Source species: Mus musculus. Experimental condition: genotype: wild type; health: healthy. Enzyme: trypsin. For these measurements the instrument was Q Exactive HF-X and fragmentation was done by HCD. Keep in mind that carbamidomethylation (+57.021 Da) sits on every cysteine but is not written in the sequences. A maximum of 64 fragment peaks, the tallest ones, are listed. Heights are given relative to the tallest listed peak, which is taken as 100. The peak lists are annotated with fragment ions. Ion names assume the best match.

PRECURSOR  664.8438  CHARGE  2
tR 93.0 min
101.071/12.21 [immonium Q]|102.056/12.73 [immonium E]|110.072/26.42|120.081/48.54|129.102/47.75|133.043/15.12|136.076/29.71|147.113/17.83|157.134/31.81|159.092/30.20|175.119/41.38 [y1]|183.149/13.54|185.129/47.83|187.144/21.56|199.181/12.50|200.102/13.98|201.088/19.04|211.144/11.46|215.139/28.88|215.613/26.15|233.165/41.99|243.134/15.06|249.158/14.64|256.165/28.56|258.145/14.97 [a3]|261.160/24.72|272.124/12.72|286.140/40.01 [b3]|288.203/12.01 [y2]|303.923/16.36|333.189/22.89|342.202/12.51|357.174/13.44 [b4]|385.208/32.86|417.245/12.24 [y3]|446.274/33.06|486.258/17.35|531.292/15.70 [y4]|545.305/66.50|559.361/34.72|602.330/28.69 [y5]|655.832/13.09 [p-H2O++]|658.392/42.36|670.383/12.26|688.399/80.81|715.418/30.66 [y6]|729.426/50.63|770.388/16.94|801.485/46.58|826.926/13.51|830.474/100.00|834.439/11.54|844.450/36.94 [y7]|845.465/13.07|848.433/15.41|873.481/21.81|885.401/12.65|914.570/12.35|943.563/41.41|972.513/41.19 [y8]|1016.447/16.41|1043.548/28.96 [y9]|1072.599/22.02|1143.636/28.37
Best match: DGLAQELANEIR
Match probability: 99%
Modified residues: none; Molecular formula: C55H93N17O21; Mass error: -0.1 ppm; Explained intensity: 20%; Backbone bonds with an ion: 9 of 11; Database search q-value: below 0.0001; Organism: Mus musculus; Measured neutral mass: 1327.673 Da; Stretches of unproven order: D1-L3
Probable co-eluting peptide: AMKGAGTDEGCLIEILASR (3+, m/z 664.67): y3 = 333.189, y4 = 446.274, y5 = 559.361, y6 = 688.399, y7 = 801.485, y8 = 914.570